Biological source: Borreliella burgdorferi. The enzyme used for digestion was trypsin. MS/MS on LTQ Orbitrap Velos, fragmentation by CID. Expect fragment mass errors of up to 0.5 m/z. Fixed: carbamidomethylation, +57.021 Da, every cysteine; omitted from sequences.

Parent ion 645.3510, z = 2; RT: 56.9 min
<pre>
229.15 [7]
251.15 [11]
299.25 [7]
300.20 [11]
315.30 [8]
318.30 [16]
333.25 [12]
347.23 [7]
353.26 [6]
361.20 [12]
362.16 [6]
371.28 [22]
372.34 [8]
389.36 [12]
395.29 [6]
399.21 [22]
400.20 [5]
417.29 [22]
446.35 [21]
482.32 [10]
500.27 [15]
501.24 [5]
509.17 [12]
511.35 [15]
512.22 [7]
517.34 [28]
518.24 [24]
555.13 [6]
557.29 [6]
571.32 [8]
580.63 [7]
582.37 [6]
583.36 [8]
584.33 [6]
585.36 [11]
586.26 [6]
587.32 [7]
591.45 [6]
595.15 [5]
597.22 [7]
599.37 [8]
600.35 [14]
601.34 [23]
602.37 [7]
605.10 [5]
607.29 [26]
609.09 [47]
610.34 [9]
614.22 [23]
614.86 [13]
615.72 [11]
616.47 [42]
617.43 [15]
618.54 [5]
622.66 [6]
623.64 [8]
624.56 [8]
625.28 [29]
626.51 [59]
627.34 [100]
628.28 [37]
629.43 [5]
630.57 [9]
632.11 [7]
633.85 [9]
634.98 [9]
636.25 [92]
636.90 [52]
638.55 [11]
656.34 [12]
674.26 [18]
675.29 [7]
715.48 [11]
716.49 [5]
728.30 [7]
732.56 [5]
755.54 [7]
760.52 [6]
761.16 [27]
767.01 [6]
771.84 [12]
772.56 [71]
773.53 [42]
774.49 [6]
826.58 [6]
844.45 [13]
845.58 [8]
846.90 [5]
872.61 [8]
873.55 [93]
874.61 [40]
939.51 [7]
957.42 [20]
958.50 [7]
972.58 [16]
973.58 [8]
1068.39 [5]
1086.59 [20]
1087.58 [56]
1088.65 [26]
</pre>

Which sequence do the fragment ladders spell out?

Precursor: m/z 645.3510; charge: 2+; neutral mass: 1288.687 Da.

y series from the C-terminal end, starting value H2O + H+ (19.018):
y(n) 333.25: +314.23 = a gap that could be K/Q + W
y(n) 446.35: +113.10 = L/I
y(n) 517.34: +70.99 = A
y(n) 616.47: +99.13 = V
y(n) 715.48: +99.01 = V
y(n) 772.56: +57.08 = G
y(n) 873.55: +100.99 = T
y(n) 972.58: +99.03 = V
y(n) 1087.58: +115.00 = D
Interval from the last y ion to the full peptide (MH+): 202.11 = a gap that could be A + M, or D + S, or T + T

Starting from a proton (1.007), the b series reads from the N-terminus:
b(n) 318.30: +317.29 = a gap that could be M + W
b(n) 417.29: +98.99 = V
b(n) 674.26: +256.97 = a gap that could be A + W, or C(+57.02) + P, or E + K/Q, or R + T
b(n) 844.45: +170.19 = a gap that could be A + V, or G + L/I
b(n) 1086.59: +242.14 = a gap that could be E + L/I, or K/Q + N
From: last b ion; to: whole peptide (MH+ - H2O); difference: 185.09 = a gap that could be A + N, or G + K/Q

Given the precursor mass, the b ion at 1086.59 and the y ion at 333.25 break bonds that are 129.14 apart: E

These singly charged ions give only part of the sequence: (202.11 Da)DVTGVVALE(185.09 Da). L is written for L/I.

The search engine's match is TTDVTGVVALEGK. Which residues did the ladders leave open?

202.11 Da is TT, whose residues add up to 202.095.
185.09 Da is GK, whose residues add up to 185.116.
Total: 1288.687 Da calculated, 1288.687 Da from the precursor.

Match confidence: 0.99
Labelled peaks:
- y_3, 333.25
- y_4, 446.35
- y_5, 517.34
- y_6, 616.47
- y_7, 715.48
- y_8, 772.56
- y_9, 873.55
- y_10, 972.58
- y_11, 1087.58
- b_3, 318.30
- b_4, 417.29
- b_7, 674.26
- b_9, 844.45
- b_11, 1086.59
- y_3-H2O, 315.30
- y_6-NH3, 599.37
- b_3-H2O, 300.20
- b_4-H2O, 399.21
- b_5-H2O, 500.27
- b_6-H2O, 557.29
- b_7-H2O, 656.34
- b_9-H2O, 826.58
- b_10-H2O, 939.51
- a_4, 389.36
- precursor-H2O^2, 636.25
- b_4-H2O+i, 400.20
- b_5-H2O+i, 501.24
- y_6+i, 617.43
- b_7+i, 675.29
- y_7+i, 716.49
- b_9+i, 845.58
- y_9+i, 874.61
- y_10+i, 973.58
- y_11+i, 1088.65